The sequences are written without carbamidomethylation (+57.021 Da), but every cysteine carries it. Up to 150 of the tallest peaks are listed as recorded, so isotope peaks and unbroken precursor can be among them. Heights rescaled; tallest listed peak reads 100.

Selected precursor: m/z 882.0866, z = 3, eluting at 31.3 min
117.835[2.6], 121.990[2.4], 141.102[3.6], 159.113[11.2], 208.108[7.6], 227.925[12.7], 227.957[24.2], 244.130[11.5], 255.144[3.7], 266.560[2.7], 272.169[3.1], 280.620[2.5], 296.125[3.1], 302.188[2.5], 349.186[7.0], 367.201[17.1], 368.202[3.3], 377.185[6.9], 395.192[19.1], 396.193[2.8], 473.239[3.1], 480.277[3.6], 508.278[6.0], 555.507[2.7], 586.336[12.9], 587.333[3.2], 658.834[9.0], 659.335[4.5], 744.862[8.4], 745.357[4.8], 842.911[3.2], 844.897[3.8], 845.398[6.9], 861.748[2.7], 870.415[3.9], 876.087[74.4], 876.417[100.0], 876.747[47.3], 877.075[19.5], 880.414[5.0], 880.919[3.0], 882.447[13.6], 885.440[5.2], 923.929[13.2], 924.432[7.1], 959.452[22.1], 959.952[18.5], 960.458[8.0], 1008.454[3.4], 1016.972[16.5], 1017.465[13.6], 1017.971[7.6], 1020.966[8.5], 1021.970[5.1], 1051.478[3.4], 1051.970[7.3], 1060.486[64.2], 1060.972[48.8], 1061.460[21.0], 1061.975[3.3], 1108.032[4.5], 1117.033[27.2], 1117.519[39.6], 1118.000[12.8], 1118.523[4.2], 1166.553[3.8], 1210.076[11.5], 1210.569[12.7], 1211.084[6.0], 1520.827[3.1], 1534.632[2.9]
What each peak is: y2 +PR at 272.169, y4 +NS at 473.239, y5 +I at 586.336, y12^2 at 658.834, y14^2 +GD at 744.862, y16^2 +AE at 844.897, y18^2 +SA at 923.929, y19^2 +A at 959.452, y20^2 +D at 1016.972, y21^2 +S at 1060.486, y22^2 +I at 1117.033, y23^2 +V at 1166.553, y24^2 +S at 1210.076, b9 at 885.440, b18^2 at 880.414, y2-NH3 at 255.144, y20-NH3^2 at 1008.454, y21-H2O^2 at 1051.478, y21-NH3^2 at 1051.970, y22-H2O^2 at 1108.032, b2-H2O at 208.108, b3-NH3 at 296.125, b4-NH3 at 395.192, b5-NH3 at 508.278, b21-H2O^2 at 1020.966, p-H2O^3 at 876.087, b4-NH3 isotope at 396.193, y12^2 isotope at 659.335, y14^2 isotope at 745.357, y16^2 isotope at 845.398, p-H2O^3 isotope at 876.417, p-H2O^3 2nd isotope at 876.747, p-H2O^3 3rd isotope at 877.075, b18^2 isotope at 880.919, y18^2 isotope at 924.432, y19^2 isotope at 959.952, y19^2 2nd isotope at 960.458, y20^2 isotope at 1017.465, y20^2 2nd isotope at 1017.971, y24^2 isotope at 1210.569
Proposed sequence: QPSVISDASAAEGDRSSTPSDINSPR, 99%
Modifications: none | Molecular formula: C106H174N34O45 | Theoretical neutral mass: 2643.2372 Da | Precursor mass error: +0.3 ppm | Intensity explained: 68% | Bond coverage: 15 of 25 | Source protein: Kazrin (Kazn, Q69ZS8) | Residues: 320-345 | Organism: Mus musculus | Measured neutral mass: 2643.238 Da

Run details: Species listed for the study: Mus musculus and Heterocephalus glaber. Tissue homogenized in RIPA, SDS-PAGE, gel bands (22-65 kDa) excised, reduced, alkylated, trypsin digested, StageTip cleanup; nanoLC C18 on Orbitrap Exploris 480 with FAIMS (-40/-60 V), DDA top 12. Sample details: extract: in-gel tryptic digest. Proteolysis was carried out with trypsin. The mass spectrometer used was Orbitrap Exploris 480, with HCD as the fragmentation method.